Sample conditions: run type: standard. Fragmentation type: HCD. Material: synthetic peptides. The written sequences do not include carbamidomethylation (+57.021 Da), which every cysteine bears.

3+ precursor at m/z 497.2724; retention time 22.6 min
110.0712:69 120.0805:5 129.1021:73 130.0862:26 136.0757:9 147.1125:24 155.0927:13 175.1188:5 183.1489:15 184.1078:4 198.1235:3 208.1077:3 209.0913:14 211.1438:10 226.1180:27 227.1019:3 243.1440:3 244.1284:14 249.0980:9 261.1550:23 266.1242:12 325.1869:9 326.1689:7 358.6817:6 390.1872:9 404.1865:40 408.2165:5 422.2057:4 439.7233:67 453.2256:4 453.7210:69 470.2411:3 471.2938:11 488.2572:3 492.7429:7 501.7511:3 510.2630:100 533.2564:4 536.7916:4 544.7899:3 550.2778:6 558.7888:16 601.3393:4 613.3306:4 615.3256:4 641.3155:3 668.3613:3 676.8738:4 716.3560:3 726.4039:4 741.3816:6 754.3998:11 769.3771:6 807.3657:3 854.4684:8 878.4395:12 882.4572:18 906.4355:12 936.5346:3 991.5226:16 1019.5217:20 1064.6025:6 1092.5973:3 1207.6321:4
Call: HQQRPCVLPLNK
Confidence: very high
Next best: none
PTMs: only the fixed ones
Share of listed intensity explained: 68%
Explained peaks:
110.0712 69 immonium H
120.0805 5 n/a
129.1021 73 y1-H2O
130.0862 26 y1-NH3
136.0757 9 n/a
147.1125 24 y1
155.0927 13 n/a
175.1188 5 n/a
183.1489 15 int. LP-CO
184.1078 4 n/a
198.1235 3 n/a
208.1077 3 n/a
209.0913 14 n/a
211.1438 10 int. LP
226.1180 27 n/a
227.1019 3 n/a
243.1440 3 y2-H2O
244.1284 14 y2-NH3
249.0980 9 b2-NH3
261.1550 23 y2
266.1242 12 b2
325.1869 9 int. PLN
326.1689 7 n/a
358.6817 6 n/a
390.1872 9 n/a
404.1865 40 b6^2
408.2165 5 n/a
422.2057 4 n/a
439.7233 67 n/a
453.2256 4 n/a
453.7210 69 b7^2
470.2411 3 int. PCVL
471.2938 11 y4
488.2572 3 n/a
492.7429 7 n/a
501.7511 3 b8-NH3^2
510.2630 100 b8^2
533.2564 4 b4-NH3
536.7916 4 n/a
544.7899 3 n/a
550.2778 6 b4
558.7888 16 b9^2
601.3393 4 n/a
613.3306 4 n/a
615.3256 4 b10^2
641.3155 3 n/a
668.3613 3 y11-NH3^2
676.8738 4 y11^2
716.3560 3 n/a
726.4039 4 n/a
741.3816 6 n/a
754.3998 11 n/a
769.3771 6 n/a
807.3657 3 b6
854.4684 8 n/a
878.4395 12 a7
882.4572 18 n/a
906.4355 12 b7
936.5346 3 n/a
991.5226 16 a8
1019.5217 20 b8
1064.6025 6 n/a
1092.5973 3 n/a
1207.6321 4 n/a